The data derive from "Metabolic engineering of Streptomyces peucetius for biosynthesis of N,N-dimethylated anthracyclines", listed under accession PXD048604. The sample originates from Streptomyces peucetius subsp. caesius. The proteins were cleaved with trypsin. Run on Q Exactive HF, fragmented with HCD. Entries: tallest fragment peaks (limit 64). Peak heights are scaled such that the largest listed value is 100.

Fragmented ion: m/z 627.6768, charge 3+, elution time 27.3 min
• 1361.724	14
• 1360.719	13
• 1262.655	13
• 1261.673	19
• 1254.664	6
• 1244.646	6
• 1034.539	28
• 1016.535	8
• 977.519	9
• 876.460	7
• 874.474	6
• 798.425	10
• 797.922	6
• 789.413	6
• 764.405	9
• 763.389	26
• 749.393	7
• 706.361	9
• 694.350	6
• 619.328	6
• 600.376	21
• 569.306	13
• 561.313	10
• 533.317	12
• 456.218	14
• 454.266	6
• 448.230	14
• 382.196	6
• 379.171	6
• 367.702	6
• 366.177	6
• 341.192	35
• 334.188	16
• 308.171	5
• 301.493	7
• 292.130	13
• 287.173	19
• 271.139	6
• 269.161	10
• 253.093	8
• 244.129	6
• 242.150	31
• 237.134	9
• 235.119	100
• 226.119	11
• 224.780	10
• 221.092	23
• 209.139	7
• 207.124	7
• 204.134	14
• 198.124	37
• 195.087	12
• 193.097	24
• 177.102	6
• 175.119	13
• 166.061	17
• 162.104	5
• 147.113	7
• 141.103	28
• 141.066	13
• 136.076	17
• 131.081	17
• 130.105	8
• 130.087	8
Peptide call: [Carbamidomethyl]-TKPHVNIGTIGHIDHGK
P(correct): 0.45
Other candidates: TK[Carbamidomethyl]PHVNIGTIGHIDHGK [0.25]
Peaks accounted for, taking the likeliest candidate: y1+ at 147.113 | y2+ at 204.134 | y3+ at 341.192 | y4+ at 456.218 | y5+ at 569.306 | y6+ at 706.361 | y7+ at 763.389 | y7++ at 382.196 | y8+ at 876.460 | y9+ at 977.519 | y10+ at 1034.539 | y12+ at 1261.673 | y13+ at 1360.719 | y14++ at 749.393 | y15++ at 797.922 | b2+ at 287.173 | b6++ at 367.702 | y1-NH3+ at 130.087 | y10-H2O+ at 1016.535 | y12-NH3+ at 1244.646 | y15-NH3++ at 789.413 | b2-H2O+ at 269.161 | a1+ at 131.081 | IGH internal at 308.171 | PHV internal at 334.188 | HID internal at 366.177 | PHVN internal at 448.230 | PHVNI internal at 561.313 | y15++ 13C at 798.425 | y13+ 13C at 1361.724